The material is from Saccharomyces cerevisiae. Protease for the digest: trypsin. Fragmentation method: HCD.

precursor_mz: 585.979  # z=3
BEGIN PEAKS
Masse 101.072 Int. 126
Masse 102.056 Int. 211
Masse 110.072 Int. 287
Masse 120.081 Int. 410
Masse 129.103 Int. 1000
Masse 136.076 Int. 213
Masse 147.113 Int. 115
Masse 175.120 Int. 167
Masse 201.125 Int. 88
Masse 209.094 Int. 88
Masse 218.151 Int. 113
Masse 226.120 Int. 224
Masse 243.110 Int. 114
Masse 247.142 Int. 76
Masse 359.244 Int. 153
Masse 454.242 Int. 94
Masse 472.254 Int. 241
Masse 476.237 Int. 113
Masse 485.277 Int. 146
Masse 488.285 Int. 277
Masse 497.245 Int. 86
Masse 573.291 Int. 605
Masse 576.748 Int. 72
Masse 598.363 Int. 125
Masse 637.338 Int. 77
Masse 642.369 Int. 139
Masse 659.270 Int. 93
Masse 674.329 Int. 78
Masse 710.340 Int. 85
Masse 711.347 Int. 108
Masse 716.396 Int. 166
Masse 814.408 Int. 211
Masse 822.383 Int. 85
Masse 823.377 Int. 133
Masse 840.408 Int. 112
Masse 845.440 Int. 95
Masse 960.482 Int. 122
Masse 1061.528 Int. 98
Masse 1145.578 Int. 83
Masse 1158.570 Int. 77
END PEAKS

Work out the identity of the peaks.
y1 +R = 175.120; y3 +AI = 359.244; y4 +E = 488.285; y6 +EV = 716.396; y7 +E = 845.440; y8 +D = 960.482; y9 +T = 1061.528; y10 +P = 1158.570; b4 = 485.277; b5 +I = 598.363; Imm-E = 102.056

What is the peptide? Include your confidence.
LNKEIPTDEEVEAIR (prob. 99%)

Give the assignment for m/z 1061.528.
m/z 1061.528 is due to y9, that is, the last 9 residues (TDEEVEAIR), charge 1+.